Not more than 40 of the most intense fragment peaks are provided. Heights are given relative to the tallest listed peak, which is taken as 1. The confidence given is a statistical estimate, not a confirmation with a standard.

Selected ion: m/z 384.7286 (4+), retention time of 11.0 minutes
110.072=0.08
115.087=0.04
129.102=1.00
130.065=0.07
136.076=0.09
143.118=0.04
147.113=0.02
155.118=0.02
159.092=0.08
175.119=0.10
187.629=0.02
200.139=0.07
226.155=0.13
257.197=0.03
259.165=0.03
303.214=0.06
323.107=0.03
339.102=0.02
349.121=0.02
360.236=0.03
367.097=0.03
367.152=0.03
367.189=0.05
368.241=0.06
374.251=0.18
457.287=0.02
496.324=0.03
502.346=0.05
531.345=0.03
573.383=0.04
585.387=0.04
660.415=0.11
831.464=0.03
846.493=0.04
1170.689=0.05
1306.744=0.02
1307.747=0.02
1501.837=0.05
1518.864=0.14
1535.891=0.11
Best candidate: KRKYNWSAKAKR
ID confidence: 98%
Modified residues: none; Theoretical neutral mass: 1534.8845 Da; Mass error: +0.5 ppm; Bonds covered: 7 of 11; Source protein: Large ribosomal subunit protein eL37 (RPL37, P61927); Residues: 44-55; Residues whose order the peaks leave open: K1-N5
Peaks accounted for: 374.25 is y3 | 1535.89 is prec | 660.42 is y6 | 175.12 is y1 | 136.08 is Y immonium | 159.09 is W immonium | 303.21 is y2 | 502.35 is y4 | 573.38 is y5 | 846.49 is y7 | 187.63 is y3^2

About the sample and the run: Source species: Homo sapiens. Recorded for this sample: material: leukemic blasts; clinical group: acute myeloid leukemia; extract: MHC class I peptides. The experiment did not involve protease digestion of the sample. MS used: Q Exactive HF.